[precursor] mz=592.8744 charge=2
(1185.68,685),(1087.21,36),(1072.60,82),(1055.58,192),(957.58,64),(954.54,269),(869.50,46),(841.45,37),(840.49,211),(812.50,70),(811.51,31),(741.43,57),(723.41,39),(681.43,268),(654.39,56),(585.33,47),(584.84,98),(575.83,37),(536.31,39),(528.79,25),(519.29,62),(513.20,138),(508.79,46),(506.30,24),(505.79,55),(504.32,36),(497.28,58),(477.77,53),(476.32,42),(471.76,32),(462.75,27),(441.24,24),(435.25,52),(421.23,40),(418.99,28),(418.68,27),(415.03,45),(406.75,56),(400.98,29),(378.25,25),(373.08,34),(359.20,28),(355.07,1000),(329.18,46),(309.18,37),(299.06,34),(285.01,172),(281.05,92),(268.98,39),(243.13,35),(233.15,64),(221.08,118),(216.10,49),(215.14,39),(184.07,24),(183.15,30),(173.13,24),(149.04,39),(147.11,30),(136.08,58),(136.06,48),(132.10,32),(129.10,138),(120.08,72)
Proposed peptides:
1) KVYIPPIINK (very likely)
Modified residues: none | Molecular formula: C58H97N13O13 | Precursor mass error: +1.2 ppm | Matched intensity: 12% | Backbone bonds with an ion: 4 of 9 | Protein match: Hemicentin-1 (HMCN1, Q96RW7) | Location: 2662-2671 | Organism: Homo sapiens | Residues the ladder does not order: K1-V2, Y3-I4, P5-I7, I8-N9
Ion assignments: 129.10: y1-18; 136.08: Imm-Y; 147.11: y1; 476.32: a4; 504.32: b4; 681.43: y6; 811.51: b7; 957.58: y8

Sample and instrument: This sample is of Homo sapiens origin. Which protease was used? None; the peptides were measured undigested. What were the spectra measured on? Orbitrap Ascend.